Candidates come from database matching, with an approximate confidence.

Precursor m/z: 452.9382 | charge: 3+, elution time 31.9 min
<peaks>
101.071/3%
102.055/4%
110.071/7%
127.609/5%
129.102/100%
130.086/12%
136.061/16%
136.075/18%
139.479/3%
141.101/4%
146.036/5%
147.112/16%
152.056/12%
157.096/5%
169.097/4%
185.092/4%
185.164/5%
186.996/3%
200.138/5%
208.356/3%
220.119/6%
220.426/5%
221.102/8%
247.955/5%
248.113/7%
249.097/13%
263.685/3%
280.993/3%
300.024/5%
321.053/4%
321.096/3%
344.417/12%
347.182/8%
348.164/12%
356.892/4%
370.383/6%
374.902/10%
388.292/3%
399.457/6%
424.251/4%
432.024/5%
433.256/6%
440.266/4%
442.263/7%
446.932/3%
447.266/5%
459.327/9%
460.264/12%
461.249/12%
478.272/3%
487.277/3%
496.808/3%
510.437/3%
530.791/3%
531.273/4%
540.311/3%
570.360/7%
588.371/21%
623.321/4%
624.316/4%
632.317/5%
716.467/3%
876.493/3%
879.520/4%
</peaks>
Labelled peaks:
| m/z | ion |
|---|---|
| 101.07 | a1 |
| 102.06 | immonium E |
| 110.07 | immonium H |
| 129.10 | y1-H2O |
| 130.09 | y1-NH3 |
| 136.08 | immonium Y |
| 147.11 | y1 |
| 248.11 | b2-H2O |
| 249.10 | b2-NH3 |
| 347.18 | b3-H2O |
| 348.16 | b3-NH3 |
| 388.29 | y3 |
| 440.27 | y7++ |
| 442.26 | EAKI internal |
| 446.93 | precursor-H2O+++ |
| 447.27 | precursor-NH3+++ |
| 459.33 | y4 |
| 460.26 | b4-H2O |
| 461.25 | b4-NH3 |
| 478.27 | b4 |
| 496.81 | y8++ |
| 540.31 | b9-H2O++ |
| 570.36 | y5-H2O |
| 588.37 | y5 |
| 623.32 | b5-H2O |
| 624.32 | b5-NH3 |
| 716.47 | y6 |
| 879.52 | y7 |
Candidate peptides: {"QHVIYKEAKIK": "99%"}
Modifications: none; Molecular formula: C63H105N17O16; Precursor mass error: +0.2 ppm; Share of listed intensity explained: 62%; From protein: Large ribosomal subunit protein bL33 (rpmG, P0A7P1); Protein positions: 45-55; Residues the ladder does not order: Q1-V3, K9-I10

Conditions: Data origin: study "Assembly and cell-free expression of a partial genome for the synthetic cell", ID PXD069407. The sample: material: cell-free expression reaction (PURE system); time: 16 h at 37 °C; extract: tryptic digest. For digestion, trypsin was used. The instrument in this experiment was Q Exactive.